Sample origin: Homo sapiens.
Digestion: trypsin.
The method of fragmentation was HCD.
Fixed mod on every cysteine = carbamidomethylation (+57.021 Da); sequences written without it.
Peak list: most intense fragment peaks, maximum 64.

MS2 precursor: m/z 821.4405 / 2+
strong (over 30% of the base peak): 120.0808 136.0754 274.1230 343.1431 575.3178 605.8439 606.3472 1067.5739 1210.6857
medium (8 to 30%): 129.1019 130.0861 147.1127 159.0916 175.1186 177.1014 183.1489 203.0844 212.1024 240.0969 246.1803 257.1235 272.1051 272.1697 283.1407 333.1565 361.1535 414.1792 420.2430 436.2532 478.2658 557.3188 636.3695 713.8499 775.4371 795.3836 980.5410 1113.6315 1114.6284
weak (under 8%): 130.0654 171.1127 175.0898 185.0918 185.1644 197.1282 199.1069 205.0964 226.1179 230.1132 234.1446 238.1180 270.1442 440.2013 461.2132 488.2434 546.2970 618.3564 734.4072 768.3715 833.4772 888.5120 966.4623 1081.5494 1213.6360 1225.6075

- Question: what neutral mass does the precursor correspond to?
  It is 1640.866 Da, since (m/z − 1.00728) × 2 gives that value.

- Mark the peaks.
  147.11	y1 +K
234.14	y2 +S
478.27	y4 +PF
575.32	y5 +P
775.44	y7 +SL
888.51	y8 +I
1113.63	y10 +PQ
557.32	y10^2
1210.69	y11 +P
605.84	y11^2
203.08	b2 +MA
274.12	b3 +A
361.15	b4 +S
129.10	y1-18
130.09	y1-17
436.25	y8-17^2
343.14	b4-18
414.18	b5-18
175.09	a2
333.16	a4
212.10	internal AAS-18
226.12	internal PQ
230.11	internal AAS
636.37	internal PPQISL
120.08	F immonium
606.35	y11^2 isotope

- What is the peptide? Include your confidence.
  MAASAPPQISLPPFSK
Confidence: 99%
Close rivals: nothing close